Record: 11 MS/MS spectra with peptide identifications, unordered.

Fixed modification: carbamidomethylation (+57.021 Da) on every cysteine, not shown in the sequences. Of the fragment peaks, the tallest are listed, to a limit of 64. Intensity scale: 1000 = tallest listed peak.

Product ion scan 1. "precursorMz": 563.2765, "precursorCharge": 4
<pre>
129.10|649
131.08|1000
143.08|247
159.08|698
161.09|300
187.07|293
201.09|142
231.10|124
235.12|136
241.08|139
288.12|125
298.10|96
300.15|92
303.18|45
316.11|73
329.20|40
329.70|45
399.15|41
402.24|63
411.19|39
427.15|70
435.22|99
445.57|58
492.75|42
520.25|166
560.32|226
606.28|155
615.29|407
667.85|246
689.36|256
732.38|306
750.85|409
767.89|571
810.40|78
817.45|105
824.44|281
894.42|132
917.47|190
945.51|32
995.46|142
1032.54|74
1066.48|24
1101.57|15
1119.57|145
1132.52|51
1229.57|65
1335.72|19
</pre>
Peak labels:
y2	303.18
y3	402.24
y5	560.32
y6	689.36
y7	817.45
y8	945.51
y9	1032.54
y10	1119.57
y12²⁺	667.85
y12³⁺	445.57
y13²⁺	732.38
y14²⁺	767.89
y15²⁺	824.44
y17²⁺	917.47
b2	159.08
b3	288.12
y10-H2O	1101.57
b4-H2O	399.15
a2	131.08
internal EG	187.07
internal AE	201.09
internal EEG-H2O	298.10
internal GEL	300.15
internal EEG	316.11
Top candidate: SAEEGELAESKSSQKESAVQR
Estimated probability: 99%
Calculated mass: 2249.0771 Da | Taxon: Homo sapiens | Measured neutral mass: 2249.077 Da

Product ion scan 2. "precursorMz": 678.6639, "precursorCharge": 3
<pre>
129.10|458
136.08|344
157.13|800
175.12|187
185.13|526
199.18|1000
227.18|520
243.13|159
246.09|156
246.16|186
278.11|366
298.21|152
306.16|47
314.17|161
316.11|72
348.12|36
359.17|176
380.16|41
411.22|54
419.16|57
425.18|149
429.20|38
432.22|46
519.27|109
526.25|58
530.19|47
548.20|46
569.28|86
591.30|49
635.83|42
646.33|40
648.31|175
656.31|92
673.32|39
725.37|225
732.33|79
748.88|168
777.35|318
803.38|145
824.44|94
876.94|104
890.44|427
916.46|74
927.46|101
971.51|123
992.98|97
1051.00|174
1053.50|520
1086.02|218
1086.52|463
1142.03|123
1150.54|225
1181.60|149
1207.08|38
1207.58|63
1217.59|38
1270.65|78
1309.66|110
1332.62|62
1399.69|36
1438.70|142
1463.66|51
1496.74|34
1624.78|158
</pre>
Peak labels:
y1	175.12
y2	246.16
y4	432.22
y6	656.31
y7	803.38
y8	916.46
y11	1217.59
y12	1332.62
y13	1463.66
y13²⁺	732.33
b2	246.09
b3	359.17
Top candidate: NMLLVMDTAEIFHSADAR
Estimated probability: 90%
Calculated mass: 2032.9710 Da | Taxon: Homo sapiens | Measured neutral mass: 2032.970 Da

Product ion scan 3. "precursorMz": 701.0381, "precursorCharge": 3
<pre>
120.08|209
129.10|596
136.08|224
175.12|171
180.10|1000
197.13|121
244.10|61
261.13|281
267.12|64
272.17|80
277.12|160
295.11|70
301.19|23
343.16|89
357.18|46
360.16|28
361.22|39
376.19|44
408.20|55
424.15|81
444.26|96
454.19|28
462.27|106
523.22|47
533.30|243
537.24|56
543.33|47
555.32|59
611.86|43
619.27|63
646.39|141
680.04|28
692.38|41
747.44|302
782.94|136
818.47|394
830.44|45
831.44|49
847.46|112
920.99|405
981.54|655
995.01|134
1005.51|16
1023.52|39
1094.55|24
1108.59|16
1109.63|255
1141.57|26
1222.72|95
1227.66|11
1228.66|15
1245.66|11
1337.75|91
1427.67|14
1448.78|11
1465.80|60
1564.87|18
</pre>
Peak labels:
y1	175.12
y3	361.22
y4	462.27
y5	533.30
y6	646.39
y7	747.44
y8	818.47
y9	981.54
y10	1109.63
y10²⁺	555.32
y11	1222.72
y11²⁺	611.86
y12	1337.75
y13	1465.80
y14	1564.87
y14²⁺	782.94
y15²⁺	847.46
y16²⁺	920.99
b2	261.13
b3	408.20
b4	537.24
y4-H2O	444.26
y13-NH3	1448.78
b2-CH4SO	197.13
internal M(ox)F-CO	267.12
internal FE	277.12
internal M(ox)F	295.11
internal VQD	343.16
internal EVQ	357.18
internal FEV	376.19
internal M(ox)FE	424.15
internal M(ox)FEV	523.22
immonium F	120.08
immonium Y	136.08
Top candidate: IM(ox)FEVQDLKYATLATVSR
Estimated probability: 99%
Calculated mass: 2100.0925 Da | Taxon: Homo sapiens | Measured neutral mass: 2100.092 Da

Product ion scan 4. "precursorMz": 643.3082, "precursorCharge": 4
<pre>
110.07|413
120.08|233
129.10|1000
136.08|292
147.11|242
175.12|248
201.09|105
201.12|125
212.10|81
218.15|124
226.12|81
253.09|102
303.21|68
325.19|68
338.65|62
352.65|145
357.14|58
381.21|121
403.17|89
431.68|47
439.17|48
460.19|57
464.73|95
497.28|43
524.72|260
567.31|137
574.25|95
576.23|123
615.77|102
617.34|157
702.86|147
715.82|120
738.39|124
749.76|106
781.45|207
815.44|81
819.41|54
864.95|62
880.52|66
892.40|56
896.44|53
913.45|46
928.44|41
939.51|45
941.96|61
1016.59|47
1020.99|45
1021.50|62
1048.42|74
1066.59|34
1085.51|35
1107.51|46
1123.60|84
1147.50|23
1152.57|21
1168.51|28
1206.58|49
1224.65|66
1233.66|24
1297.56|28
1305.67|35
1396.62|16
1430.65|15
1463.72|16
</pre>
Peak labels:
y1	175.12
y6	819.41
y12	1463.72
y15²⁺	913.45
y16²⁺	941.96
y18²⁺	1020.99
b12	1107.51
a2	129.10
internal AGP	226.12
immonium H	110.07
y18²⁺+i	1021.50
Top candidate: GVMGGQSAGPQHTEAETIQKLCDR
Estimated probability: 90%
Calculated mass: 2569.2013 Da | Taxon: Homo sapiens | Measured neutral mass: 2569.204 Da

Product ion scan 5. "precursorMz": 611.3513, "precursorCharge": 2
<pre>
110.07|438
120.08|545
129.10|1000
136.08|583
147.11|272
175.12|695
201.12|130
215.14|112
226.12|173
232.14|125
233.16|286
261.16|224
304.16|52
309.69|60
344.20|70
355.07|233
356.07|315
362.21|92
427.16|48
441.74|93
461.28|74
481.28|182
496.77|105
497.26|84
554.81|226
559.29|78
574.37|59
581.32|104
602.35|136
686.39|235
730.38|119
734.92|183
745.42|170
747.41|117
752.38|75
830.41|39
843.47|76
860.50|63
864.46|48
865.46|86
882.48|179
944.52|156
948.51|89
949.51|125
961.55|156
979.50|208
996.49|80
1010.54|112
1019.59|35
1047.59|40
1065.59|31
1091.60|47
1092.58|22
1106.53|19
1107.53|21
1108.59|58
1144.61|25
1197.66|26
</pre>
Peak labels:
y1	175.12
y5²⁺	309.69
y6	747.41
y7	860.50
y8	961.55
y8²⁺	481.28
y9²⁺	554.81
b2	261.16
b3	362.21
b8	948.51
b9	1047.59
y6-NH3	730.38
y7-NH3	843.47
y8-NH3	944.52
y9-NH3	1091.60
b3-H2O	344.20
a2	233.16
a9	1019.59
precursor-H2O²⁺	602.35
immonium F	120.08
Top candidate: IFTIESTRVR
Estimated probability: 99%
Calculated mass: 1220.6877 Da | Taxon: Homo sapiens | Measured neutral mass: 1220.688 Da

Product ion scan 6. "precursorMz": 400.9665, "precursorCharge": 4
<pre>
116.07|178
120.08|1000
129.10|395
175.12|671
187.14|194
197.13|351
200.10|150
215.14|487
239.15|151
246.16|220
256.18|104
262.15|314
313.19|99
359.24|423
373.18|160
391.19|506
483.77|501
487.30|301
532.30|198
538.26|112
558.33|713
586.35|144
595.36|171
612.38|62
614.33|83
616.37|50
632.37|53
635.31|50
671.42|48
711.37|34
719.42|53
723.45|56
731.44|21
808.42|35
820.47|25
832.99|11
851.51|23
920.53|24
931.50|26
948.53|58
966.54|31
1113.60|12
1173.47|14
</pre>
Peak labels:
y1	175.12
y2	262.15
y3	391.19
y4	538.26
y5	635.31
b2	256.18
b5	595.36
b6	723.45
b7	851.51
b8	966.54
b8²⁺	483.77
b9²⁺	532.30
y3-H2O	373.18
b2-NH3	239.15
b2-NH3²⁺	120.08
b8-H2O	948.53
internal PLEKQD	711.37
Top candidate: VRPLEKQDPFESR
Estimated probability: 99%
Calculated mass: 1599.8369 Da | Taxon: Homo sapiens | Measured neutral mass: 1599.837 Da

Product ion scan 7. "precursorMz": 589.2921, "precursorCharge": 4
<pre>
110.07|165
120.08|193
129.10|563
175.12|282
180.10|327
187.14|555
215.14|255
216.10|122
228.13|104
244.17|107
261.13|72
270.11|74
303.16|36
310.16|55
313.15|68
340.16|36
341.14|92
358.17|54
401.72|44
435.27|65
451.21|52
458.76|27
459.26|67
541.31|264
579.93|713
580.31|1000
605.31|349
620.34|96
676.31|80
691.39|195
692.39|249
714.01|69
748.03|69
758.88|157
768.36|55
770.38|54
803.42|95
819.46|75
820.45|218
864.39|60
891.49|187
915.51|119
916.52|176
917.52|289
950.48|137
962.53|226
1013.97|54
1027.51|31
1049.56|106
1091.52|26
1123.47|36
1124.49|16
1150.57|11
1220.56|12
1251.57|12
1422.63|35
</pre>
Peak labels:
y1	175.12
y5	605.31
y5²⁺	303.16
y9	1091.52
y10	1220.56
y14²⁺	864.39
y17²⁺	1013.97
y17³⁺	676.31
y18³⁺	714.01
b2	215.14
y5-CH4SO	541.31
y7-CH4SO	770.38
y9-CH4SO	1027.51
a2	187.14
immonium F	120.08
Top candidate: ITIGNKTCVFEKENDPSVM(ox)R
Estimated probability: 90%
Calculated mass: 2353.1406 Da | Taxon: Homo sapiens | Measured neutral mass: 2353.139 Da

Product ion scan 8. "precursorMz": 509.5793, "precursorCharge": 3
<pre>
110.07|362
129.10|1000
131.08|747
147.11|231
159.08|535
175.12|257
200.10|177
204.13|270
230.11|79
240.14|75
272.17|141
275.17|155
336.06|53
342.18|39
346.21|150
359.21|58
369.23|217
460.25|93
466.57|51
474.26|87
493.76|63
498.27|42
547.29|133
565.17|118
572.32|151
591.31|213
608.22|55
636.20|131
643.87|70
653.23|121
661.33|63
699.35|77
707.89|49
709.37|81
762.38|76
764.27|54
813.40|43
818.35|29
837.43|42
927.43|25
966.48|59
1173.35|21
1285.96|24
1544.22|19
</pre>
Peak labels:
y1	175.12
y2	272.17
y3	359.21
y5	572.32
y6	709.37
y7	837.43
y8	966.48
y10²⁺	591.31
y12²⁺	699.35
y12³⁺	466.57
b7	818.35
y3-NH3	342.18
immonium H	110.07
Top candidate: (ac)-SSESKEQHNVSPR
Estimated probability: 99%
Calculated mass: 1525.7121 Da | Taxon: Homo sapiens | Measured neutral mass: 1525.716 Da

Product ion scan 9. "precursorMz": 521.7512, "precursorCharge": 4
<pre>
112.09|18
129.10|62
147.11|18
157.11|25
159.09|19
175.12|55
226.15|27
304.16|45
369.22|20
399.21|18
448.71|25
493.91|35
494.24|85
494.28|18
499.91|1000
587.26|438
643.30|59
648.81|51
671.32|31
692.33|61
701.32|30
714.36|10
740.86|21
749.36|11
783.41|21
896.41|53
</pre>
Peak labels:
y1	175.12
y2	304.16
y6	701.32
y12²⁺	749.36
y12³⁺	499.91
y16³⁺	643.30
b5	587.26
b12³⁺	494.24
y1-H2O	157.11
y10-NH3²⁺	648.81
immonium R-NH3	112.09
immonium W	159.09
Top candidate: RPMSDPSWNRRPGNEER
Estimated probability: 90%
Calculated mass: 2082.9766 Da | Taxon: Homo sapiens | Measured neutral mass: 2082.976 Da

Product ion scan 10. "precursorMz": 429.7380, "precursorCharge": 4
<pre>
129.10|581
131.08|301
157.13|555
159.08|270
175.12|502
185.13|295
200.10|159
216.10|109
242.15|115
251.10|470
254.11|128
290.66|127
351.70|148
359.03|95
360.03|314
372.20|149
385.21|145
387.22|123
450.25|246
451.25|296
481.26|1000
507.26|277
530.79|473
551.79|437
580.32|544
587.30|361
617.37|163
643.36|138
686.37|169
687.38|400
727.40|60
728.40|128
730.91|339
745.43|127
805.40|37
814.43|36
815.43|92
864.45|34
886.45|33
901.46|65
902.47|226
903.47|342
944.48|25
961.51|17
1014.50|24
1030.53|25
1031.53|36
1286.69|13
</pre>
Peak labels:
y1	175.12
y5²⁺	351.70
y6²⁺	387.22
y8	961.51
y8²⁺	481.26
y9²⁺	530.79
y13²⁺	730.91
b2	159.08
y3-NH3	451.25
y8-NH3	944.48
a2	131.08
internal PSSL	385.21
Top candidate: GTPSSLLVSTAPHHRR
Estimated probability: 99%
Calculated mass: 1714.9227 Da | Taxon: Homo sapiens | Measured neutral mass: 1714.923 Da

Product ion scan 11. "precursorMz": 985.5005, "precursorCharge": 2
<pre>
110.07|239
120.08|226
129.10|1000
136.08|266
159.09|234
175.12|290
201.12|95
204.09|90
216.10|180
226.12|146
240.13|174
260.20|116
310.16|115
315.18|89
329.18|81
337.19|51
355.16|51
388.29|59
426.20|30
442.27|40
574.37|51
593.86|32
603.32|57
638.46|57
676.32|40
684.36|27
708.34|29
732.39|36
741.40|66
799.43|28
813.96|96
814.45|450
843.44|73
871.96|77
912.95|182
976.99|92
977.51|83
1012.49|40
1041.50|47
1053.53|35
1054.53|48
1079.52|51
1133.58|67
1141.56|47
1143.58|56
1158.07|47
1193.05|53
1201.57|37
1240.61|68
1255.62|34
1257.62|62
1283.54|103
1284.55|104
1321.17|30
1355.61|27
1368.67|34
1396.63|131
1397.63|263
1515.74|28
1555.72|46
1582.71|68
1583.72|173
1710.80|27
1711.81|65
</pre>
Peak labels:
y2	260.20
y3	388.29
y4	574.37
y14²⁺	813.96
b12	1283.54
b13	1396.63
b14	1582.71
b15	1710.80
y1-H2O	129.10
precursor-NH3²⁺	976.99
immonium W	159.09
b12+i	1284.55
Top candidate: (ac)-ADDPSAADRNVEIWKIK
Estimated probability: 90%
Calculated mass: 1968.9905 Da | Taxon: Homo sapiens | Measured neutral mass: 1968.986 Da

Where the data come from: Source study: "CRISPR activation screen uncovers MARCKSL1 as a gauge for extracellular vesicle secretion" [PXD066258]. In terms of species, the sample is from Homo sapiens. The sample was digested using trypsin. The data were collected using HCD fragmentation.